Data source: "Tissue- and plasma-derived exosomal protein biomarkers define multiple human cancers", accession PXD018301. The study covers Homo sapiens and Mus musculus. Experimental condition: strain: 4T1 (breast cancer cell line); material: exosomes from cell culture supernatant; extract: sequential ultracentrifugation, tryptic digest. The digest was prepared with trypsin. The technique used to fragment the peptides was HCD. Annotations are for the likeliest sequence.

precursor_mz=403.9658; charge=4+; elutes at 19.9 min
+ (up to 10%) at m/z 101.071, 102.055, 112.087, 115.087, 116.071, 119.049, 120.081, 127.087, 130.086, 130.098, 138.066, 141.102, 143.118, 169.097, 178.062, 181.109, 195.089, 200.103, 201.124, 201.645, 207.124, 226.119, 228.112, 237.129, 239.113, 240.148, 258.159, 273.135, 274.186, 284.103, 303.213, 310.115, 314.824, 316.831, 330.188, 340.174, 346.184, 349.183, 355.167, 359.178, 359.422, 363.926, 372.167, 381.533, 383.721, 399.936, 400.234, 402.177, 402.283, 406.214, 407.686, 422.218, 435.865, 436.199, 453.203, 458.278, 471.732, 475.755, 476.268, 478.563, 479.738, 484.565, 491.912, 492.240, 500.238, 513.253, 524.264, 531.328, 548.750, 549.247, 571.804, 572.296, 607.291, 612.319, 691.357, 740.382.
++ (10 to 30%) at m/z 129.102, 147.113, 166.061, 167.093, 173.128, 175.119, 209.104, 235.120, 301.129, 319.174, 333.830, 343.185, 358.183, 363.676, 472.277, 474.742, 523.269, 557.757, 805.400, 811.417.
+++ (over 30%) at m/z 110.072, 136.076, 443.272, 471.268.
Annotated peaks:
175.119	y1 +R
319.174	y3 +GS
513.253	y4 +H(+57.02)
612.319	y5 +V
740.382	y6 +Q
811.417	y7 +A
406.214	y7 2+
474.742	y8 2+ +H
316.831	y8 3+
523.269	y9 2+ +P
349.183	y9 3+
381.533	y10 3+ +P
358.183	b4
471.268	b5 +L
691.357	y13-H2O 2+
340.174	b4-H2O
330.188	a4
443.272	a5
422.218	int(QVH(+57.02))
101.071	imm. Q
110.072	imm. H
112.087	imm. R-NH3
Potential peptides:
  RGGSLPPHAQVH(+57.02)GSR (likely)